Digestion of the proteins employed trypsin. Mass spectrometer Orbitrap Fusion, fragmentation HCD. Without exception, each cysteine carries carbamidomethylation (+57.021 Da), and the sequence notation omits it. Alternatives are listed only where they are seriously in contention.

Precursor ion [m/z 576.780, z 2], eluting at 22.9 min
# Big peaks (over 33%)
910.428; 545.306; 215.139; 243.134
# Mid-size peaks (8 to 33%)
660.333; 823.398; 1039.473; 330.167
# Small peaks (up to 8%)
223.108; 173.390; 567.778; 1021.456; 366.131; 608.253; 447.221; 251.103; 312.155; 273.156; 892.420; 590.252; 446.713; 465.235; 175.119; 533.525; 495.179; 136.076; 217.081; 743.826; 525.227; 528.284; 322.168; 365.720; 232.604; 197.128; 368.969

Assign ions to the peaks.
y1 175.119 | y5 545.306 | y5++ 273.156 | y6 660.333 | y7 823.398 | y8 910.428 | y9 1039.473 | b2 243.134 | b3 330.167 | b5 608.253 | y5-NH3 528.284 | y8-H2O 892.420 | y8-H2O++ 446.713 | y9-H2O 1021.456 | b3-H2O 312.155 | b5-H2O 590.252 | a2 215.139 | parent-H2O++ 567.778 | int. Q[+0.9840]S 217.081 | int. SY-CO 223.108 | int. SY 251.103 | int. SYD 366.131 | imm(Y) 136.076

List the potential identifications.
LQ[+0.9840]SYDPTTAR (confidence 0.99)

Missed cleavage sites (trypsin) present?
Count: 0.

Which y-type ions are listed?
y1, y5, y6, y7, y8 and y9.